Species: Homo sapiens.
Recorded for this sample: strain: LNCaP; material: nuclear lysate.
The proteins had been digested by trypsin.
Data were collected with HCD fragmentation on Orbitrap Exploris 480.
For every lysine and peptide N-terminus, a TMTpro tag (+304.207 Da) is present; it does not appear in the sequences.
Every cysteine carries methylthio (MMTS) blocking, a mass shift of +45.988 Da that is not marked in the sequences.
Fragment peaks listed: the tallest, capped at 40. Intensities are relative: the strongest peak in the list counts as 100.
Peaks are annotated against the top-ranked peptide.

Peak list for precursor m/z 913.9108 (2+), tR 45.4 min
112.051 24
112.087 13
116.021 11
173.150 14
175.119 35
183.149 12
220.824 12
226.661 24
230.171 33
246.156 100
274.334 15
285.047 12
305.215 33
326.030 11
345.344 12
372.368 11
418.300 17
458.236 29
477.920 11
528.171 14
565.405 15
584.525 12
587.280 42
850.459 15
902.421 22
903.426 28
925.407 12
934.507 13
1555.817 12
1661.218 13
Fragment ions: 175.119 (y1+ +R) | 246.156 (y2+ +A) | 458.236 (y4+ +PD) | 587.280 (y5+ +E) | 902.421 (y8+ +SLD) | 925.407 (b5+) | 112.087 (imm(R-NH3)) | 305.215 (cleaved tag)
Suggested sequence: CENLDSLDEPDAR, probability 0.90
Modifications: only the fixed ones | Molecular formula: C67[13C]7H120N18[15N]2O29S2 | Calculated monoisotopic mass: 1825.8147 Da | Mass error: -4.2 ppm | Intensity explained: 46% | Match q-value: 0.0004 | Protein: AP-2 complex subunit beta (AP2B1, P63010) | Position in protein: 433-445 | Species: Homo sapiens | Order taken from the database: C1-D5, S6-D8, P10-D11